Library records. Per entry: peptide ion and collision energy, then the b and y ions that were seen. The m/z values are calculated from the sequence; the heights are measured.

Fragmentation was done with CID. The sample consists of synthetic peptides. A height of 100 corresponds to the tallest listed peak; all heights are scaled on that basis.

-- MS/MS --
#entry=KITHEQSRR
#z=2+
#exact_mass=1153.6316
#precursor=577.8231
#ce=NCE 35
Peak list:
980.53 100 "b8" / 913.46 21 "y7" / 812.41 71 "y6"
737.39 12 "b6" / 675.35 4 "y5" / 609.34 38 "b5"
513.78 42 "y8++" / 490.77 29 "b8++" / 480.29 4 "b4"
457.23 46 "y7++" / 418.25 12 "y3" / 406.71 12 "y6++"
369.20 8 "b6++" / 331.22 8 "y2" / 175.12 21 "y1"

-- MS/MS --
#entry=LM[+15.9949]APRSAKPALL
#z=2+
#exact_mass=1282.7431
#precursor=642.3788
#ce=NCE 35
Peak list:
1039.57 7 "b10" / 1023.63 7 "y10" / 952.59 7 "y9"
871.48 100 "b8" / 743.39 15 "b7" / 612.41 11 "y6"
585.32 37 "b5" / 576.83 93 "b11++" / 541.37 4 "y5"
520.29 33 "b10++" / 512.32 7 "y10++" / 484.77 11 "b9++"
476.80 7 "y9++" / 413.28 59 "y4" / 332.16 15 "b3"
261.13 15 "b2" / 245.19 15 "y2"

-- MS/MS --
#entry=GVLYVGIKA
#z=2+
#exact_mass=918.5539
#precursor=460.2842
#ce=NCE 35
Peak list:
830.51 18 "b8" / 763.47 52 "y7" / 702.42 94 "b7"
650.39 36 "y6" / 589.33 10 "b6" / 532.31 35 "b5"
487.32 26 "y5" / 433.24 39 "b4" / 431.77 21 "y8++"
415.76 100 "b8++" / 388.26 26 "y4" / 382.24 50 "y7++"
331.23 7 "y3" / 325.70 2 "y6++" / 270.18 16 "b3"
244.17 3 "y5++" / 218.15 31 "y2" / 157.10 9 "b2"

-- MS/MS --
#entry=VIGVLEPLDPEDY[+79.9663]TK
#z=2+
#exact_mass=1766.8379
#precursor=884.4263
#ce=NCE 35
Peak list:
1555.69 2 "y13" / 1520.69 1 "b13" / 1399.60 25 "y11"
1286.52 14 "y10" / 1162.64 1 "b11" / 1157.48 100 "y9"
1060.42 4 "y8" / 947.34 13 "y7" / 936.54 12 "b9"
834.89 5 "y14++" / 832.31 27 "y6" / 821.51 9 "b8"
778.35 9 "y13++" / 749.84 3 "y12++" / 708.43 1 "b7"
700.31 2 "y11++" / 611.38 21 "b6" / 606.22 2 "y4"
579.24 3 "y9++" / 491.19 2 "y3" / 482.33 6 "b5"
369.25 6 "b4" / 270.18 3 "b3"

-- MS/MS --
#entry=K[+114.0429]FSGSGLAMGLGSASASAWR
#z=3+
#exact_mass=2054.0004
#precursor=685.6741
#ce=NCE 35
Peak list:
1220.61 1 "b12" / 1193.57 2 "y12" / 1163.59 5 "b11"
1062.53 9 "y11" / 1050.50 13 "b10" / 1005.51 5 "y10"
993.48 11 "b9" / 940.95 48 "b19++" / 906.94 27 "y19++"
892.43 77 "y9" / 862.44 28 "b8" / 847.91 39 "b18++"
835.41 35 "y8" / 833.40 11 "y18++" / 812.39 78 "b17++"
791.40 15 "b7" / 789.89 13 "y17++" / 768.88 37 "b16++"
761.38 9 "y16++" / 748.37 46 "y7" / 733.36 68 "b15++"
717.86 8 "y15++" / 689.84 2 "b14++" / 678.32 27 "b6"
677.34 100 "y6" / 654.32 49 "b13++" / 632.81 12 "y13++"
621.30 8 "b5" / 610.81 29 "b12++" / 597.29 20 "y12++"
590.30 66 "y5" / 582.30 46 "b11++" / 534.27 6 "b4"
531.77 17 "y11++" / 525.76 14 "b10++" / 519.27 100 "y4"
503.26 13 "y10++" / 497.24 12 "b9++" / 477.25 4 "b3"
446.72 4 "y9++" / 432.24 60 "y3" / 431.72 7 "b8++"
418.21 3 "y8++" / 396.21 2 "b7++" / 390.21 10 "b2"
374.69 3 "y7++" / 361.20 44 "y2" / 339.66 11 "b6++"
311.15 4 "b5++" / 260.14 3 "y4++" / 239.13 2 "b3++"

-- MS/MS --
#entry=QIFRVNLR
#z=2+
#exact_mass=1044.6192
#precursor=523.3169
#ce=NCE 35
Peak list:
871.51 29 "b7" / 804.48 6 "y6" / 758.43 11 "b6"
644.39 9 "b5" / 545.32 6 "b4" / 501.31 100 "y4"
459.29 9 "y7++" / 436.26 9 "b7++" / 402.75 11 "y6++"
402.25 29 "y3" / 329.21 6 "y5++" / 288.20 11 "y2"
242.15 3 "b2" / 175.12 29 "y1"

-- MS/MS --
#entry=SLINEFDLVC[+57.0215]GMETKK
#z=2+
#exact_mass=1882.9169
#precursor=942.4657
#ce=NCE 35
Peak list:
1737.82 11 "b15" / 1683.81 2 "y14" / 1609.72 7 "b14"
1570.72 28 "y13" / 1508.68 5 "b13" / 1456.68 15 "y12"
1379.63 8 "b12" / 1327.64 76 "y11" / 1248.59 3 "b11"
1191.57 8 "b10" / 1180.57 67 "y10" / 1065.54 70 "y9"
1031.54 22 "b9" / 952.46 36 "y8" / 898.95 42 "y15++"
869.41 16 "b15++" / 853.39 100 "y7" / 842.41 72 "y14++"
819.39 28 "b7" / 785.87 52 "y13++" / 728.84 5 "y12++"
704.36 9 "b6" / 693.36 32 "y6" / 664.32 11 "y11++"
636.34 5 "y5" / 557.29 12 "b5" / 533.28 3 "y9++"
505.30 11 "y4" / 476.73 3 "y8++" / 428.25 6 "b4"
376.26 9 "y3" / 314.21 2 "b3" / 275.21 2 "y2"

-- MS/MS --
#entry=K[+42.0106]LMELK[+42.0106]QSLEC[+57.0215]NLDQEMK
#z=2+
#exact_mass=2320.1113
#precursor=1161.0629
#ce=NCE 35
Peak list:
1914.93 6 "b15" / 1906.89 8 "y15" / 1786.87 9 "b14"
1777.85 10 "y14" / 1671.84 27 "b13" / 1664.76 54 "y13"
1558.76 5 "b12" / 1494.66 64 "y12" / 1444.72 12 "b11"
1366.60 100 "y11" / 1284.69 18 "b10" / 1279.57 42 "y10"
1166.48 3 "y9" / 1088.01 12 "b17++" / 1076.01 11 "y17++"
1042.56 7 "b8" / 1037.44 65 "y8" / 1022.49 19 "b16++"
1019.47 14 "y16++" / 955.53 37 "b7" / 953.95 2 "y15++"
889.43 5 "y14++" / 877.41 28 "y7" / 827.47 43 "b6"
779.88 3 "b12++" / 763.37 8 "y6" / 747.83 1 "y12++"
722.86 8 "b11++" / 683.80 6 "y11++" / 657.36 25 "b5"
650.28 34 "y5" / 583.74 4 "y9++" / 544.28 18 "b4"
535.25 19 "y4" / 415.24 5 "b3" / 407.20 3 "y3"

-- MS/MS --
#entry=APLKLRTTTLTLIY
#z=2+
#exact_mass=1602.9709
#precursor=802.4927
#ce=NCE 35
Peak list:
1309.82 2 "b12" / 1196.74 2 "b11" / 1194.71 1 "y10"
1095.69 7 "b10" / 982.60 1 "b9" / 780.51 5 "b7"
766.97 2 "y13++" / 711.96 100 "b13++" / 679.46 2 "b6"
661.91 1 "y11++" / 655.41 50 "b12++" / 598.87 5 "b11++"
548.35 2 "b10++" / 523.36 1 "b5" / 509.30 1 "y4"
295.17 1 "y2"